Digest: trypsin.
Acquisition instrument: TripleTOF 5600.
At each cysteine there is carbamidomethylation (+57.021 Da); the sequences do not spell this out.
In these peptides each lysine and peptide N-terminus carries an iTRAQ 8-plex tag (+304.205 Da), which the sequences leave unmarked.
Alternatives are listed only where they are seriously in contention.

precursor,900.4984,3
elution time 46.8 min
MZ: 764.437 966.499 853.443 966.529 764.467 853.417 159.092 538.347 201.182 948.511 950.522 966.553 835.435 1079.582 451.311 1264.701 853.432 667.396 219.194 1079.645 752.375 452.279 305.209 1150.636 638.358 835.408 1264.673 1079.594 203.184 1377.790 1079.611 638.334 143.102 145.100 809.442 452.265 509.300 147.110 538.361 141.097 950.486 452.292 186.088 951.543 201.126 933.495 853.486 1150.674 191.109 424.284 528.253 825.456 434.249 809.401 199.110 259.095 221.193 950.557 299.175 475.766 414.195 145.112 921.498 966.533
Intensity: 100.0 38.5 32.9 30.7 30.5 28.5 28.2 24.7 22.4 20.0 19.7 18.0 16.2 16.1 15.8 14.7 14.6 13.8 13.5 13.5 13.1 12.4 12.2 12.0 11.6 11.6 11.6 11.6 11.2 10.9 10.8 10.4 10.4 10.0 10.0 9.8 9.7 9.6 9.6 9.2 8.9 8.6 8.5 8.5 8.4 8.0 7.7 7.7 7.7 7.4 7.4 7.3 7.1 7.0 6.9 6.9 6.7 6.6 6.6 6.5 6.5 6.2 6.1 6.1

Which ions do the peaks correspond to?
| m/z | ion |
|---|---|
| 451.311 | y_1+ +K |
| 538.347 | y_2+ +S |
| 667.396 | y_3+ +E |
| 764.437 | y_4+ +P |
| 950.522 | y_5+ +W |
| 475.766 | y_5++ |
| 452.279 | b_1+ +F |
| 509.300 | b_2+ +G |
| 638.334 | b_3+ +E |
| 752.375 | b_4+ +N |
| 853.432 | b_5+ +T |
| 966.529 | b_6+ +I |
| 1079.611 | b_7+ +I |
| 1150.636 | b_8+ +A |
| 1264.673 | b_9+ +N |
| 1377.790 | b_10+ +I |
| 933.495 | y_5-NH3+ |
| 835.435 | b_5-H2O+ |
| 948.511 | b_6-H2O+ |
| 424.284 | a_1+ |
| 186.088 | internal AN |
| 414.195 | internal ANID |
| 159.092 | immonium W |
| 305.209 | tag ion |

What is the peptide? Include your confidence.
FGENTIIANIDTGVWPESK
Certainty: near certain

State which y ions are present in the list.
y1, y2, y3, y4 and y5.

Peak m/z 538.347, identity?
The identity of the m/z 538.347 peak is y_2+: the last 2 residues (SK), charge 1+.